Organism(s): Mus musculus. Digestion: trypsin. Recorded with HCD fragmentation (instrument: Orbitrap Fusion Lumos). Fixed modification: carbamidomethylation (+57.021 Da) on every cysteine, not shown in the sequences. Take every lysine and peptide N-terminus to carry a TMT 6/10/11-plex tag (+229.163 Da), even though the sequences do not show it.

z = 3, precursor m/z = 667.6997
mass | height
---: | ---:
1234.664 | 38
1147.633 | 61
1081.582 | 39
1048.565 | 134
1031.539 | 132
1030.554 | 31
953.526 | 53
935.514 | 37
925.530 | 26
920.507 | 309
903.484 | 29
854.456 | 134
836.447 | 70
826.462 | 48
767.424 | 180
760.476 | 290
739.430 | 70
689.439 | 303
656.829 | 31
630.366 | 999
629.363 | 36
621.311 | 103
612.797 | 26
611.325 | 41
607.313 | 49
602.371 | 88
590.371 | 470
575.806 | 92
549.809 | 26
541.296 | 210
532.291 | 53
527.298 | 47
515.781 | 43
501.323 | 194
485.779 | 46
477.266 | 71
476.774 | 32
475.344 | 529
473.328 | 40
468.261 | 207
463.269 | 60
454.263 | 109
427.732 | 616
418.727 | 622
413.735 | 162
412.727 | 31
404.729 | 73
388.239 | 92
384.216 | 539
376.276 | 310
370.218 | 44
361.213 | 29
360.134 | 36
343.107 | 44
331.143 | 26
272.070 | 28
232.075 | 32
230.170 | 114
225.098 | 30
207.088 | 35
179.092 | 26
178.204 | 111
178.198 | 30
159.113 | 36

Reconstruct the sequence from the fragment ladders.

For the precursor at m/z 667.6997 in charge state 3+, the neutral mass is 2000.077 Da.

y series, C-terminal residue first, counted from water plus a proton (19.018):
y1 376.276: +357.258 = K(+229.16)
y2 475.344: +99.068 = V
y3 590.371: +115.027 = D
y4 689.439: +99.068 = V
y5 760.476: +71.037 = A
y6 920.507: +160.031 = C(+57.02)
y7 1048.565: +128.058 = Q
y8 1147.633: +99.068 = V
y9 1234.664: +87.031 = S
Difference between MH+ and the last y ion: 766.42 = a stretch of undetermined residues

b series (read from the N-terminus; start 1.007, a proton):
b2 388.239: +387.232 = a gap consistent with A + S, or G + T, after taking off the terminal +229.16
b3 501.323: +113.084 = L/I
b4 630.366: +129.043 = E
b5 767.424: +137.058 = H
b6 854.456: +87.032 = S
b7 953.526: +99.070 = V
b8 1081.582: +128.056 = Q

These steps get as far as <gap 387.232>LEHSVQCAVDVK, leaving the gaps open. Mass does not tell L from I, so L stands for either.

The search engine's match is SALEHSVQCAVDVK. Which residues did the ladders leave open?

387.232: (tmt)-SA, 387.232 by calculation
Its calculated mass is 2000.077 Da, and the precursor gives 2000.077.

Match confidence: high
Assignments: {"internal HS-H2O": 207.09, "internal HS": 225.10, "cleaved tag": 230.17, "internal CA": 232.08, "internal CAV": 331.14, "internal QCA": 360.13, "y1": 376.28, "b5^2": 384.22, "b2": 388.24, "b6-H2O^2": 418.73, "b6^2": 427.73, "b7-H2O^2": 468.26, "a3": 473.33, "y2": 475.34, "b7^2": 477.27, "b3": 501.32, "y7-H2O^2": 515.78, "b8-H2O^2": 532.29, "b8^2": 541.30, "y3": 590.37, "a4": 602.37, "b9-NH3^2": 612.80, "b9^2": 621.31, "b4": 630.37, "b10^2": 656.83, "y4": 689.44, "a5": 739.43, "y5": 760.48, "b5": 767.42, "a6": 826.46, "b6-H2O": 836.45, "b6": 854.46, "y6-NH3": 903.48, "y6": 920.51, "a7": 925.53, "b7-H2O": 935.51, "b7": 953.53, "y7-H2O": 1030.55, "y7-NH3": 1031.54, "y7": 1048.57, "b8": 1081.58, "y8": 1147.63, "y9": 1234.66}